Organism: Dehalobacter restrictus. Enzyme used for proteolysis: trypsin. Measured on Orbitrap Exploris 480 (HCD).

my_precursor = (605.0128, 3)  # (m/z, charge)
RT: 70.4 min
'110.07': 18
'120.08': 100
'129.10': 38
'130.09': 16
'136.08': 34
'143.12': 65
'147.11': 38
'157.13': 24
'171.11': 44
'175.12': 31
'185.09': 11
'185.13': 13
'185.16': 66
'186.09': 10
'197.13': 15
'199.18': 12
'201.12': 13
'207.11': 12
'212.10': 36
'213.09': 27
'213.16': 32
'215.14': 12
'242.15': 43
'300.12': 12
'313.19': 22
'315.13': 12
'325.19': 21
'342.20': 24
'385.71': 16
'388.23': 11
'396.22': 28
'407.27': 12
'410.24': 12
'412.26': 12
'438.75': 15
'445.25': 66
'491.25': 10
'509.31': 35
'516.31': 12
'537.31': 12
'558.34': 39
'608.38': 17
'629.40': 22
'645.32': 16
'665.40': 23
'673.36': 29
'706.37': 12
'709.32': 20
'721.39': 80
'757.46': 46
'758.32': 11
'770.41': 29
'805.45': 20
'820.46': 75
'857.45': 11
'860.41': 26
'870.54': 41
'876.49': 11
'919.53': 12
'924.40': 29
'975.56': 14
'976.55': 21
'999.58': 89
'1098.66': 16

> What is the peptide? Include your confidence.
PNIAIVGATGVVGQEFLK
Probability: 0.99
Not ruled out: n/a

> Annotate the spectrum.
120.08 is Imm-F, 129.10 is y1-H2O, 130.09 is y1-NH3, 147.11 is y1, 212.10 is b2, 313.19 is internal GVVG, 315.13 is internal GQE, 325.19 is b3, 396.22 is b4, 407.27 is y3, 412.26 is internal NIAI, 509.31 is b5, 608.38 is b6, 665.40 is b7, 721.39 is y6, 820.46 is y7, 876.49 is b10-H2O, 919.53 is y8, 975.56 is b11-H2O, 976.55 is y9